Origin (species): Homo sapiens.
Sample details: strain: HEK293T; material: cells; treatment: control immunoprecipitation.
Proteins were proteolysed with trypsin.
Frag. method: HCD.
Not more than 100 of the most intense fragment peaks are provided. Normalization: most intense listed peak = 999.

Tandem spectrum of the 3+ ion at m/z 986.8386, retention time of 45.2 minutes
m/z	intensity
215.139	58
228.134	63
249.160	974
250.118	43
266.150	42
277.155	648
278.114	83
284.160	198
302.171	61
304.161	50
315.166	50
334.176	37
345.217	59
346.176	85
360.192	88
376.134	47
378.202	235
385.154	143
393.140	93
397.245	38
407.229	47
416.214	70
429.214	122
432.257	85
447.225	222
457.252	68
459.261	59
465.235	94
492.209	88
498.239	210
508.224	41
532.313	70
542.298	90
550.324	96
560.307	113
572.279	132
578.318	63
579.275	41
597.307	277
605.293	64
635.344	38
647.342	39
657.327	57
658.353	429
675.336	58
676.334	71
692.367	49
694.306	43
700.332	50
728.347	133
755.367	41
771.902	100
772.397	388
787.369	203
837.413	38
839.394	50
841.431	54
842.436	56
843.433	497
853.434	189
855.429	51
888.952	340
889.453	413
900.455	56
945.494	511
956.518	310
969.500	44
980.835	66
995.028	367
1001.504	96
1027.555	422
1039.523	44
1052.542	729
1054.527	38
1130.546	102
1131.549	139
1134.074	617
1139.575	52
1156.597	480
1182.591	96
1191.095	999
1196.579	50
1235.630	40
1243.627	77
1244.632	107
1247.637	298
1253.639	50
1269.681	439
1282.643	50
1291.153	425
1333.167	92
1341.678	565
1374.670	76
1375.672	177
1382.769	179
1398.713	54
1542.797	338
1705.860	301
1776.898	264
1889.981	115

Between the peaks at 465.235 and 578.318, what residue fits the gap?
The peaks are 113.083 apart, matching leucine or isoleucine (L/I) with residue mass 113.084.

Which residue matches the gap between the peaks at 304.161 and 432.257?
A gap of 128.096 fits lysine (K), residue mass 128.095.

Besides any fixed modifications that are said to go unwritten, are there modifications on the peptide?
Yes, it is modified: carbamidomethylation on C13.

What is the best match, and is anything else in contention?
1. YLTSLNYDVLAYC(cam)IIEALANPEKER, probability 99%

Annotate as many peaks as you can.
mz,ion
1191.10,y20++
249.16,a2+
1052.54,y18++
277.16,b2+
1134.07,y19++
1341.68,y23++
945.49,y16++
843.43,y7+
1156.60,y10+
1269.68,y11+
658.35,y5+
1291.15,y22++
1027.56,y9+
889.45,y15++ M+1
772.40,y6+
995.03,y17++
888.95,y15++
1542.80,y13+
956.52,y8+
1705.86,y14+
1247.64,y21++
1776.90,y15+
378.20,b3+
447.23,b4-H2O+
284.16,internal LTS-H2O
853.43,y14++
1382.77,y12+
1889.98,y16+
560.31,b5-H2O+
771.90,y13++
550.32,a5+
465.24,b4+
393.14,internal NYD
1333.17,y23-NH3++
360.19,b3-H2O+
492.21,internal NYDV
432.26,y3+
278.11,internal NY
416.21,internal TSLN
980.84,p-H2O+++
228.13,internal LN
578.32,b5+
302.17,internal LTS
215.14,internal LT
675.34,b6-NH3+
1139.58,y10-NH3+
855.43,b7+
1282.64,y22-NH3++
1253.64,b11+
304.16,y2+
315.17,internal SLN
692.37,b6+
250.12,internal NY-CO
755.37,y6-NH3+
508.22,internal LAYC(cam)
1235.63,b11-H2O+
635.34,y11++
837.41,b7-H2O+

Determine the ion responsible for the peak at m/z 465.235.
The peak at m/z 465.235 is b4+: the first 4 residues (YLTS), charge 1+.

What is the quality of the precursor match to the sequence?
Since the calculated m/z is 986.8354, the error works out to +3.2 ppm.

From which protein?
THO complex subunit 2 (THOC2, Q8NI27), residues 603 to 627.